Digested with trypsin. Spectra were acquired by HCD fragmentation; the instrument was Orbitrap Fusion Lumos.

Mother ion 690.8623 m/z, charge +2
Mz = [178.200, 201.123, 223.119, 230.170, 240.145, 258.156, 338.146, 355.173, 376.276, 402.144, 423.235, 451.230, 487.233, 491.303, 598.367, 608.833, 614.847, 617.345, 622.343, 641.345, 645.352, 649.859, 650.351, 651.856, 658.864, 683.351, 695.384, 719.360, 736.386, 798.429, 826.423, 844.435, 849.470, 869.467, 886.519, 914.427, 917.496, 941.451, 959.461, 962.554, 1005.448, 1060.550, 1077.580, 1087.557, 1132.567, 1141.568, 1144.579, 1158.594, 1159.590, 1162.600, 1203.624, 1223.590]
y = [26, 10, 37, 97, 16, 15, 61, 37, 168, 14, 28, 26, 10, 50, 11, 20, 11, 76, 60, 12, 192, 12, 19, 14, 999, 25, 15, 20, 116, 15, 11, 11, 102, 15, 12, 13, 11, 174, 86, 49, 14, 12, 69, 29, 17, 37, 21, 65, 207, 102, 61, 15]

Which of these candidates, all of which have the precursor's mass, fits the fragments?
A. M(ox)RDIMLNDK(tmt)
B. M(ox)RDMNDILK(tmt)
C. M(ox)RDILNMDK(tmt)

Answer: C
Count the b and y ions that match: 7 for A, 5 for B and 9 for C.

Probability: 0.99
What each peak is: 230.170 [intact tag]; 240.145 [b_2-CH4SO]; 355.173 [b_3-CH4SO]; 376.276 [y_1]; 402.144 [b_3-NH3]; 491.303 [y_2]; 608.833 [y_8-NH3(2+)]; 617.345 [y_8(2+)]; 622.343 [y_3]; 658.864 [precursor-CH4SO(2+)]; 695.384 [b_6-CH4SO]; 719.360 [y_4-NH3]; 736.386 [y_4]; 826.423 [b_7-CH4SO]; 849.470 [y_5]; 941.451 [b_8-CH4SO]; 962.554 [y_6]; 1005.448 [b_8]; 1060.550 [y_7-NH3]; 1077.580 [y_7]